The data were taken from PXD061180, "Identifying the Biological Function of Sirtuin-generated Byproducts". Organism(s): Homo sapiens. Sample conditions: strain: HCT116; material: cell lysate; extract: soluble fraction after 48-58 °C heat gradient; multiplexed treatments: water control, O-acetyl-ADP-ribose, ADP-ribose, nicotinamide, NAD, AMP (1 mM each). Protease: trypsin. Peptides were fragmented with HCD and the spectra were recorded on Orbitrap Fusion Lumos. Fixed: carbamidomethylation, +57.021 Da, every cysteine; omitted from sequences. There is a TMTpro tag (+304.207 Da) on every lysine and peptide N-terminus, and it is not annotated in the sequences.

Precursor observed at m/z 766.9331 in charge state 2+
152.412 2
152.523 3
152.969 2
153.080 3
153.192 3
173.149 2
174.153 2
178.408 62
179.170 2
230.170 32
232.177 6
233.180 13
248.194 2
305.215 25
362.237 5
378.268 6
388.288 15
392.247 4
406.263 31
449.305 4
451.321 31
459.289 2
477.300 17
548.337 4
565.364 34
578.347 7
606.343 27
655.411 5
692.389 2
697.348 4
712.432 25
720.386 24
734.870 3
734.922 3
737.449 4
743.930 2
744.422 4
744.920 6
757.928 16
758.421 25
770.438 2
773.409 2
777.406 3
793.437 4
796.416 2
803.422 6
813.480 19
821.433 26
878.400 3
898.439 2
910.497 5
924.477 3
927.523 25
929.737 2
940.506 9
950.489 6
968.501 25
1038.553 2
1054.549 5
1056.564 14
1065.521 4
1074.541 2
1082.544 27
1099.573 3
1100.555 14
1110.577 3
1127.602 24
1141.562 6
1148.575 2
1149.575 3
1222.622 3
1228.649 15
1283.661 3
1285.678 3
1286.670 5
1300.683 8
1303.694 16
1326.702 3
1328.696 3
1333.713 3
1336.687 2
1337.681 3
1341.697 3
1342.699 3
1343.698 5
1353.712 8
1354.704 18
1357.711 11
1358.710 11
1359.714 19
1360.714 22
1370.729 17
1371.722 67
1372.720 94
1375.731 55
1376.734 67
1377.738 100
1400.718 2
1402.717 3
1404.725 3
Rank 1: TAENTFNK (0.99)
Mods: only the fixed ones
Elemental formula: C55[13C]14H111N13[15N]4O21
Theoretical neutral mass: 1531.8492 Da
Protein: Non-structural maintenance of chromosomes element 4 homolog A (NSMCE4A, Q9NXX6)
Neutral mass: 1531.852 Da
Order not shown by the fragments: none
Peaks accounted for: 305.22 whole tag | 378.27 a1 | 406.26 b1 | 449.31 a2 | 451.32 y1 | 459.29 b2-H2O | 477.30 b2 | 548.34 y2-NH3 | 565.36 y2 | 578.35 a3 | 606.34 b3 | 692.39 a4 | 712.43 y3 | 720.39 b4 | 757.93 precursor-H2O++ | 758.42 precursor-NH3++ | 793.44 a5 | 803.42 b5-H2O | 813.48 y4 | 821.43 b5 | 910.50 y5-NH3 | 927.52 y5 | 940.51 a6 | 950.49 b6-H2O | 968.50 b6 | 1038.55 y6-H2O | 1054.55 a7 | 1056.56 y6 | 1065.52 b7-NH3 | 1082.54 b7 | 1110.58 y7-NH3 | 1127.60 y7